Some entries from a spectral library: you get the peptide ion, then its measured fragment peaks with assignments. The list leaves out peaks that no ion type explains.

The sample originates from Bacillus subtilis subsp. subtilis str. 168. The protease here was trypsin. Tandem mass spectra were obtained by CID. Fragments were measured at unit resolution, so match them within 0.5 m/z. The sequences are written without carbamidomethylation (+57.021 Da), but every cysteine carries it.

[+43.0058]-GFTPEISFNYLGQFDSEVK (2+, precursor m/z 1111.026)
349.17	9	b3
577.27	8	y5
688.39	29	b6
724.39	20	y6
725.41	10	y6 M+1
852.35	9	y7
909.44	60	y8
910.45	26	y8 M+1
937.23	100	y16^2
987.92	34	y17^2
1022.63	35	y9
1023.66	20	y9 M+1
1061.49	30	y18^2
1185.71	9	y10
1199.53	41	b10
1200.59	24	b10 M+1
1299.58	28	y11
1300.73	28	y11 M+1
1312.75	8	b11
1446.77	14	y12
1447.82	9	y12 M+1
1533.62	24	y13
1958.79	10	b17-NH3
Certainty: probable

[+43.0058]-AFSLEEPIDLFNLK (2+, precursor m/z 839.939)
331.24	13	b3-H2O
349.20	3	b3
374.34	5	y3
444.18	28	b4-H2O
462.19	12	b4
521.47	8	y4
591.32	22	b5
634.55	5	y5
702.60	5	b6-H2O
720.32	25	b6
749.53	16	y6
783.04	14	y13^2
817.61	5	b7
930.42	6	b8
942.56	5	y8-NH3
959.63	100	y8
1045.75	3	b9
1088.77	42	y9
1158.38	15	b10
1199.72	3	y10-H2O
1217.81	36	y10
1305.88	17	b11
1331.00	4	y11
1532.83	13	b13
Certainty: probable